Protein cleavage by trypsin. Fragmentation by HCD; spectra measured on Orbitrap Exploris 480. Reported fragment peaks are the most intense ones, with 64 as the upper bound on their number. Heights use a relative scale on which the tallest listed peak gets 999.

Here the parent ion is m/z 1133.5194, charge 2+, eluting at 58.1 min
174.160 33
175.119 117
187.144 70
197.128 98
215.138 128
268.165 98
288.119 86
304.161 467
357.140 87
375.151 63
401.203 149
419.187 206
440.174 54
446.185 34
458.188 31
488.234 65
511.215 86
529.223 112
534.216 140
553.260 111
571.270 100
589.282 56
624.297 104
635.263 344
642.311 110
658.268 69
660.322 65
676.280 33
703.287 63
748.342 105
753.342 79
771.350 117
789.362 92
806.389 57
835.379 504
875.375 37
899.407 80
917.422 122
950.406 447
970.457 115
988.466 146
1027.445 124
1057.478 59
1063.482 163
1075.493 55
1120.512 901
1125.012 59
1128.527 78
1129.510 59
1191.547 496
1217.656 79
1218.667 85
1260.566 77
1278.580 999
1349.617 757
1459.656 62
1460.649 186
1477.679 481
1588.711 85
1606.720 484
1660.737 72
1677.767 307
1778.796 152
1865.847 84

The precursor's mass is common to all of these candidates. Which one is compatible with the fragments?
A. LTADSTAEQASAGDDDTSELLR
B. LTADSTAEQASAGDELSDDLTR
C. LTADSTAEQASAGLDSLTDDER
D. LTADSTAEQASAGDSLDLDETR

LTADSTAEQASAGLDSLTDDER, choice C.

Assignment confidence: 99%
Assignments:
* 175.119 = y1
* 187.144 = a2
* 197.128 = b2-H2O
* 215.138 = b2
* 268.165 = b3-H2O
* 288.119 = int TAD
* 304.161 = y2
* 375.151 = int TADS
* 401.203 = b4
* 419.187 = y3
* 488.234 = b5
* 534.216 = y4
* 571.270 = b6-H2O
* 589.282 = b6
* 635.263 = y5
* 642.311 = b7-H2O
* 660.322 = b7
* 748.342 = y6
* 771.350 = b8-H2O
* 789.362 = b8
* 835.379 = y7
* 899.407 = b9-H2O
* 917.422 = b9
* 950.406 = y8
* 970.457 = b10-H2O
* 988.466 = b10
* 1057.478 = b11-H2O
* 1063.482 = y9
* 1075.493 = b11
* 1120.512 = y10
* 1125.012 = parent-NH3++
* 1128.527 = b12-H2O
* 1129.510 = b12-NH3
* 1191.547 = y11
* 1260.566 = y12-H2O
* 1278.580 = y12
* 1349.617 = y13
* 1459.656 = y14-H2O
* 1460.649 = y14-NH3
* 1477.679 = y14
* 1588.711 = y15-H2O
* 1606.720 = y15
* 1660.737 = y16-NH3
* 1677.767 = y16
* 1778.796 = y17
* 1865.847 = y18